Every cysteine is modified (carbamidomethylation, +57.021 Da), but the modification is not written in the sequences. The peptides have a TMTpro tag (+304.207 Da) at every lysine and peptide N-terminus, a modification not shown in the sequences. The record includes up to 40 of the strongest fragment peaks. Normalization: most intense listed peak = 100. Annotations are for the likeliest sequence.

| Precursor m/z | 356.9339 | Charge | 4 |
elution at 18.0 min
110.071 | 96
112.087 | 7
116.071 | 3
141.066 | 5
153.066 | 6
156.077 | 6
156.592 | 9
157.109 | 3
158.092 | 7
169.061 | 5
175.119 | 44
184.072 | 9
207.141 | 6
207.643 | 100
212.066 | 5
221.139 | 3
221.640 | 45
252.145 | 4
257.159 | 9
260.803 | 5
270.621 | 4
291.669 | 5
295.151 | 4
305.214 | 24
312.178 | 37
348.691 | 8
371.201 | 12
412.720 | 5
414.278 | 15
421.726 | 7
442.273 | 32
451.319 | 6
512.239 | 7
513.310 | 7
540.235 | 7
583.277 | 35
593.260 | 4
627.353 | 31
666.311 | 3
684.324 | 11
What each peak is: 175.119 -> y1 +R, 312.178 -> y2 +H, 156.592 -> y2++, 512.239 -> y4 +S(-18.01)M, 583.277 -> y5 +A, 684.324 -> y6 +T, 442.273 -> b1 +H, 221.640 -> b1++, 513.310 -> b2 +A, 257.159 -> b2++, 627.353 -> b3 +N, 371.201 -> b4++ +N, 421.726 -> b5++ +T, 157.109 -> y1-H2O, 158.092 -> y1-NH3, 295.151 -> y2-NH3, 666.311 -> y6-H2O, 412.720 -> b5-H2O++, 414.278 -> a1, 141.066 -> int AS(-18.01), 110.071 -> H immonium, 112.087 -> R-NH3 immonium, 305.214 -> whole tag
Top hit: HANNTAS(-18.01)MHR
Estimated probability: 0.90
Theoretical neutral mass: 1423.7064 Da; Precursor mass error: +0.1 ppm; Matched intensity: 71%; Observed mass: 1423.706 Da; Stretches of unproven order: S7-M8

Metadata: The sample analysed here came from Rattus norvegicus. Sample details: material: hippocampus; time: aged (70 weeks old at start); extract: phosphopeptide enrichment; tmt mix: ethanol gavage and water gavage rats; fraction: 5. Protease used: trypsin. Acquisition was done on Q Exactive HF.